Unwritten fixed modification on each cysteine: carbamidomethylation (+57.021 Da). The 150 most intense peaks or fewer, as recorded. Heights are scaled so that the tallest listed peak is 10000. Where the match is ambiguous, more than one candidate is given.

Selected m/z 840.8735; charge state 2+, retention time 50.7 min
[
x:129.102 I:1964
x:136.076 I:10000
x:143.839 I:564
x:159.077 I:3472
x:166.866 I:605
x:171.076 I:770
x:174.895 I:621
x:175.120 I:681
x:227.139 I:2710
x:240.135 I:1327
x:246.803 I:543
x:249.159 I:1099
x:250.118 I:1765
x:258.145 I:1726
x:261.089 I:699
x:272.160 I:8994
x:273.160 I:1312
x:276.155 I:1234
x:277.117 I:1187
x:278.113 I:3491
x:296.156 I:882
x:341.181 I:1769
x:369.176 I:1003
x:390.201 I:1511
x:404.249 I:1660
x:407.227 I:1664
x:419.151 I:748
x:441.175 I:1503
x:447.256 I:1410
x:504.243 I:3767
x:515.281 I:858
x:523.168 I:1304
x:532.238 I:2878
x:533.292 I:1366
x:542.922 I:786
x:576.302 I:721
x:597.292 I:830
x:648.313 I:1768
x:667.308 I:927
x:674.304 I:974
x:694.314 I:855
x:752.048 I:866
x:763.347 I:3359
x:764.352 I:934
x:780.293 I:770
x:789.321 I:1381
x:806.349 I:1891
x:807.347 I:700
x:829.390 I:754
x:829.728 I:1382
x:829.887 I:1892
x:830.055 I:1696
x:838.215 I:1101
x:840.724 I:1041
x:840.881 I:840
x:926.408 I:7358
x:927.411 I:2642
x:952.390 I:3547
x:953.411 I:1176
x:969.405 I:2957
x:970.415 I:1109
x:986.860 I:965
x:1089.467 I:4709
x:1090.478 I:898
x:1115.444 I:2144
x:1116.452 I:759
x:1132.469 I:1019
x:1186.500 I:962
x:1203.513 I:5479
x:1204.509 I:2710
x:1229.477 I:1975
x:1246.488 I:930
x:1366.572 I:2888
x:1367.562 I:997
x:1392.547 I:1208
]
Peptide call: no confident match

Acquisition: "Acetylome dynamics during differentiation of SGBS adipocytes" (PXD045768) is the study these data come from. organism=Homo sapiens. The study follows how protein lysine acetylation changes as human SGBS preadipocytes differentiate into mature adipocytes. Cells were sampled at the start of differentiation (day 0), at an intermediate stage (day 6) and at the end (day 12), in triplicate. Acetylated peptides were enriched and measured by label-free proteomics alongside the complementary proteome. Experimental condition: strain: SGBS; material: differentiating adipocytes (cells); treatment: adipogenic differentiation; extract: acetyl-lysine immunoaffinity enriched peptides. The protein sample was treated with trypsin for digestion. Note that the instrument was Q Exactive HF.